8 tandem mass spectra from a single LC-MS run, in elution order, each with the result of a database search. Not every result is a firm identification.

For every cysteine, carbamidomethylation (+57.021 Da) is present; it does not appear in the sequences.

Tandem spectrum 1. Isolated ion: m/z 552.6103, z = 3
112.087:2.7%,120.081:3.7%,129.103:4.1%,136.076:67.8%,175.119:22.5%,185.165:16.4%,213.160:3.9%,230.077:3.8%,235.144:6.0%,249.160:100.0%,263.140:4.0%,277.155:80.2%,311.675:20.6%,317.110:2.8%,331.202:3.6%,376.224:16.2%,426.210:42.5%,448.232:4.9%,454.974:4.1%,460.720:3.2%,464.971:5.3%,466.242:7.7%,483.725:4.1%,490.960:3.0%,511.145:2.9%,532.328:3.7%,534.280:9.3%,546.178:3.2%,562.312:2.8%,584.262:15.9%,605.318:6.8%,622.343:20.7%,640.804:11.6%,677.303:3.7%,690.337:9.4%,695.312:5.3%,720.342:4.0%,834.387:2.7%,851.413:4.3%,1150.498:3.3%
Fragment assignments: y1 +R = 175.119 | y5 = 622.343 | y5(2+) = 311.675 | y7 +ND = 851.413 | y7(2+) = 426.210 | y8(2+) +N[+0.9840] = 483.725 | y11(2+) +GGS = 584.262 | y12(2+) +I = 640.804 | y13(2+) +V = 690.337 | b2 +LY = 277.155 | b3 +V = 376.224 | y4-NH3 = 534.280 | y5-NH3 = 605.318 | y6-NH3 = 720.342 | y7-NH3 = 834.387 | y11-NH3 = 1150.498 | a2 = 249.160 | int(VI-CO) = 185.165 | int(VI) = 213.160 | int(N[+0.9840]N) = 230.077 | int(YV-CO) = 235.144 | int(YV) = 263.140 | int(SN[+0.9840]N) = 317.110 | int(AGYR) = 448.232 | imm R-NH3 = 112.087 | imm Y = 136.076
Putative peptide: LYVIGGSN[+0.9840]NDAGYRR
Confidence in the match: 99%
Precursor error: +1.7 ppm | Observed mass: 1654.809 Da

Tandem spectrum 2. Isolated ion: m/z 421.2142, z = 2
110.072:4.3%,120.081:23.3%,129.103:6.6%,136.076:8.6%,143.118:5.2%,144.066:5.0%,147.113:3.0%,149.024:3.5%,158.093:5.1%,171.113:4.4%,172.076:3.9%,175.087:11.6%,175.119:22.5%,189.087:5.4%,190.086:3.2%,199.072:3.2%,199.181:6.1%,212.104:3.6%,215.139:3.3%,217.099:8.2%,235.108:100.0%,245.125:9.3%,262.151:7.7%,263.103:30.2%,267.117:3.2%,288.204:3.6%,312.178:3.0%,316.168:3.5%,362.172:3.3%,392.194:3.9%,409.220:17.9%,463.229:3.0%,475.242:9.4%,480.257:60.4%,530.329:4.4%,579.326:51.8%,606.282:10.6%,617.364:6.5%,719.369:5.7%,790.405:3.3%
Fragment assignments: y1 +R = 175.119 | y2 +S = 262.151 | y3 +F = 409.220 | y4 +A = 480.257 | y5 +V = 579.326 | b2 +N[+0.9840]F = 263.103 | b3 +V = 362.172 | y1-NH3 = 158.093 | y2-NH3 = 245.125 | y3-NH3 = 392.194 | y4-NH3 = 463.229 | a2 = 235.108 | int(VA-CO) = 143.118 | int(VA) = 171.113 | imm F = 120.081
Putative peptide: N[+0.9840]FVAFSR
Confidence in the match: 99%
Precursor error: +1.0 ppm | Observed mass: 840.414 Da

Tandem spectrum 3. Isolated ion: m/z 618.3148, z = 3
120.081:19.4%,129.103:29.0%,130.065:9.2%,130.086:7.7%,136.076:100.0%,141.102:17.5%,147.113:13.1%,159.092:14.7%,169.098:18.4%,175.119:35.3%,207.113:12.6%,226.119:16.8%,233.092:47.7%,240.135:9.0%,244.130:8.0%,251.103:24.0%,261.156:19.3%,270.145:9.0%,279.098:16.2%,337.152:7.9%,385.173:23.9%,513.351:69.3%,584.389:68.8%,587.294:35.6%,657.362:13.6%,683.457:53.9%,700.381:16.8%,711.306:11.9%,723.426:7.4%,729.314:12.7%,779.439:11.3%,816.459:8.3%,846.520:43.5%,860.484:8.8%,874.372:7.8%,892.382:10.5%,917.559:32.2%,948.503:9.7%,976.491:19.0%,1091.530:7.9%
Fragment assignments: y1 +R = 175.119 | y4 +PLK = 513.351 | y5 +A = 584.389 | y6 +V = 683.457 | y7 +Y = 846.520 | y8 +A = 917.559 | b2 +YD = 279.098 | a2 = 251.103 | int(PA-CO) = 141.102 | int(PA) = 169.098 | int(PAT) = 270.145 | int(DPAT) = 385.173 | imm Y = 136.076 | imm W = 159.092
Putative peptide: YDPATN[+0.9840]SWAYVAPLKR
Confidence in the match: 80%
Other candidates: YDPATNSWAYVAPLKR isolated at M+1 - 10%
Observed mass: 1851.923 Da

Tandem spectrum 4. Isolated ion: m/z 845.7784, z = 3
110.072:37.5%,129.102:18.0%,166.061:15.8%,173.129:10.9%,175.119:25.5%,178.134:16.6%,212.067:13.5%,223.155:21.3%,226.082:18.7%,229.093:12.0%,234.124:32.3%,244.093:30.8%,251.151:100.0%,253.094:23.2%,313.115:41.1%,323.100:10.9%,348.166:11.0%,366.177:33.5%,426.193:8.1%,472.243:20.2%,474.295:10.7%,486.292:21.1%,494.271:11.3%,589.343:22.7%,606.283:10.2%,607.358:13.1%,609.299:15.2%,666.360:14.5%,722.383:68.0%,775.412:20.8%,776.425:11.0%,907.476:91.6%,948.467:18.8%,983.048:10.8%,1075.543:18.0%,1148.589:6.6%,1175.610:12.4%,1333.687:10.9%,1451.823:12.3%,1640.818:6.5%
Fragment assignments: y1 +R = 175.119 | y4 +MYH = 606.283 | y8 = 948.467 | y10 +TV = 1148.589 | y16(2+) = 907.476 | b2 +LH = 251.151 | b3 +D = 366.177 | b4 +K = 494.271 | b5 +L = 607.358 | b6 +D = 722.383 | b3-H2O = 348.166 | b5-H2O = 589.343 | a2 = 223.155 | int(HD) = 253.094 | int(DKLD) = 472.243 | int(PSPLRD) = 666.360 | imm H = 110.072
Putative peptide: LHDKLDPSPLRDTVASALMYHR
Confidence in the match: 90%
Precursor error: +2.8 ppm | Observed mass: 2534.313 Da

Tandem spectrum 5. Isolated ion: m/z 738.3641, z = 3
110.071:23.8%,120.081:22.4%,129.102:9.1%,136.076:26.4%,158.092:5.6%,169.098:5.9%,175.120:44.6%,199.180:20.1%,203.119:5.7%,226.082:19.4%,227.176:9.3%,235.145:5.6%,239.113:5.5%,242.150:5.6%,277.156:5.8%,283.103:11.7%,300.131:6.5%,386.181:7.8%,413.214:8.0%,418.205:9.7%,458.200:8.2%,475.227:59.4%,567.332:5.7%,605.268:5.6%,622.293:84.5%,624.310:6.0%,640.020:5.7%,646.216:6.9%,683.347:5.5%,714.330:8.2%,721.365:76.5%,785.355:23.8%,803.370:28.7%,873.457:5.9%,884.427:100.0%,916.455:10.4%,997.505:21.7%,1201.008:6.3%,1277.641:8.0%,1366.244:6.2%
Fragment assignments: y1 +R = 175.120 | y4 +GGE = 418.205 | y5 +G = 475.227 | y6 +F = 622.293 | y7 +V = 721.365 | y8 +Y = 884.427 | y9 +L = 997.505 | b3 +TFH = 386.181 | b8 = 803.370 | b9 +I = 916.455 | y1-NH3 = 158.092 | y5-NH3 = 458.200 | y6-NH3 = 605.268 | b8-H2O = 785.355 | int(HT) = 239.113 | int(QL) = 242.150 | int(LY) = 277.156 | int(GNQ) = 300.131 | int(IGNQ) = 413.214 | imm H = 110.071 | imm F = 120.081 | imm Y = 136.076
Putative peptide: TFHTSSAAIGNQLYVFGGGER isolated at M+1
Confidence in the match: 90%
Observed mass: 2212.070 Da (M+1 peak)

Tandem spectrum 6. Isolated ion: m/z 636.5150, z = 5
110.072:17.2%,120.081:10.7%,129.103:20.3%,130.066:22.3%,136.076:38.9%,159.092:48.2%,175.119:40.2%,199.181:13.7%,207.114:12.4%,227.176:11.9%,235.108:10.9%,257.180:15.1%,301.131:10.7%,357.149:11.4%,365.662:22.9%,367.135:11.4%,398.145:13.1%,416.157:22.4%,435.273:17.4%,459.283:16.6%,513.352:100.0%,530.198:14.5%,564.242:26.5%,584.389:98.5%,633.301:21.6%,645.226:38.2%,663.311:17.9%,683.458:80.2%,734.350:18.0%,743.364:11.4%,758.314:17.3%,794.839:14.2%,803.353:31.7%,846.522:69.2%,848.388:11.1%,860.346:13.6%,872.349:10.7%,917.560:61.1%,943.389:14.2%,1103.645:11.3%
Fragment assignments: y1 +R = 175.119 | y4 +PLK = 513.352 | y4(2+) = 257.180 | y5 +A = 584.389 | y6 +V = 683.458 | y7 +Y = 846.522 | y8 +A = 917.560 | y8(2+) = 459.283 | y9 +W = 1103.645 | b3 +DYH = 416.157 | b4 +N = 530.198 | b5 +D = 645.226 | b6 +L = 758.314 | b7 +N = 872.349 | b8 +A = 943.389 | b13(2+) = 803.353 | b3-H2O = 398.145 | b13-NH3(2+) = 794.839 | int(AY-CO) = 207.114 | int(AY) = 235.108 | int(YH) = 301.131 | int(HND) = 367.135 | int(ERYD) = 564.242 | imm H = 110.072 | imm Y = 136.076 | imm W = 159.092
Putative peptide: DYHNDLNAVERYDPATNSWAYVAPLKR
Confidence in the match: 99%
Precursor error: +3.7 ppm | Observed mass: 3177.539 Da

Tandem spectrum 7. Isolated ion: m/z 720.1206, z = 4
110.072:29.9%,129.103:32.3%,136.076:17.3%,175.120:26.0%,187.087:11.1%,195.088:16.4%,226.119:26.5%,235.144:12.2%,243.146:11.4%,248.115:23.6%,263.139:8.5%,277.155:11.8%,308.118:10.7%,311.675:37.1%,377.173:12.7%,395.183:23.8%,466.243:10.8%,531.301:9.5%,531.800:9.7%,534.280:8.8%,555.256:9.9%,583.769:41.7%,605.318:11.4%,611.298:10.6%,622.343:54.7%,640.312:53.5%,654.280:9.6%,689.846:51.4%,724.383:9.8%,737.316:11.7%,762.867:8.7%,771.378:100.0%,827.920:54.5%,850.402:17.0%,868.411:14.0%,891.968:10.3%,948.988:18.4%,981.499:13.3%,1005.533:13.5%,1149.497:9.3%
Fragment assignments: y1 +R = 175.120 | y5 = 622.343 | y5(2+) = 311.675 | y10(2+) = 555.256 | y11(2+) +G = 583.769 | y12(2+) +I = 640.312 | y13(2+) +V = 689.846 | y14(2+) +Y = 771.378 | y15(2+) +L = 827.920 | y16(2+) +K = 891.968 | y17(2+) +N = 948.988 | y18(2+) +L = 1005.533 | b3 +AWH = 395.183 | b6 +GMA = 654.280 | b8 +TL = 868.411 | b9 +L = 981.499 | y4-NH3 = 534.280 | y5-NH3 = 605.318 | y11-NH3 = 1149.497 | y14-NH3(2+) = 762.867 | b3-H2O = 377.173 | b7-H2O = 737.316 | b8-H2O = 850.402 | int(HG) = 195.088 | int(YV-CO) = 235.144 | int(NK) = 243.146 | int(YV) = 263.139 | int(LY) = 277.155 | imm H = 110.072 | imm Y = 136.076
Putative peptide: AWHGMATLLNKLYVIGGSNNDAGYRR
Confidence in the match: 99%
Precursor error: +1.0 ppm | Observed mass: 2876.453 Da

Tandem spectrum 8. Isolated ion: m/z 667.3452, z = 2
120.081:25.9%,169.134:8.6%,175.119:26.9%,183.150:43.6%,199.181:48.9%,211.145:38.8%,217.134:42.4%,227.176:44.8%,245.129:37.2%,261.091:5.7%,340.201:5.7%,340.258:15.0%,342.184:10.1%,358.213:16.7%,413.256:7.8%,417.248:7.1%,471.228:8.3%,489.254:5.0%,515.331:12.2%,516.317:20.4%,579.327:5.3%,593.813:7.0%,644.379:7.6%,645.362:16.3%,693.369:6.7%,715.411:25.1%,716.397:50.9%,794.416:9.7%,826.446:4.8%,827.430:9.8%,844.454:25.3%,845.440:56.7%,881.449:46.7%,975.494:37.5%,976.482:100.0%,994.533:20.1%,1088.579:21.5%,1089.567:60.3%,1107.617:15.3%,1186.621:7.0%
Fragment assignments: y1 +R = 175.119 | y3 +LQ[+0.9840] = 417.248 | y4 +V = 516.317 | y5 +E = 645.362 | y6 +A = 716.397 | y7 +E = 845.440 | y8 +M = 976.482 | y9 +L = 1089.567 | y10 +P = 1186.621 | y10(2+) = 593.813 | b2 +FP = 245.129 | b3 +L = 358.213 | b4 +M = 489.254 | y7-H2O = 827.430 | b3-H2O = 340.201 | a2 = 217.134 | int(PL-CO) = 183.150 | int(PL) = 211.145 | int(ME) = 261.091 | int(PLM) = 342.184 | int(PLME) = 471.228 | imm F = 120.081
Putative peptide: FPLMEAEVLQ[+0.9840]R
Confidence in the match: 99%
Precursor error: +0.8 ppm | Observed mass: 1332.676 Da

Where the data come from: The sample was sourced from Homo sapiens. The enzyme used for digestion was trypsin. Fragmented by HCD.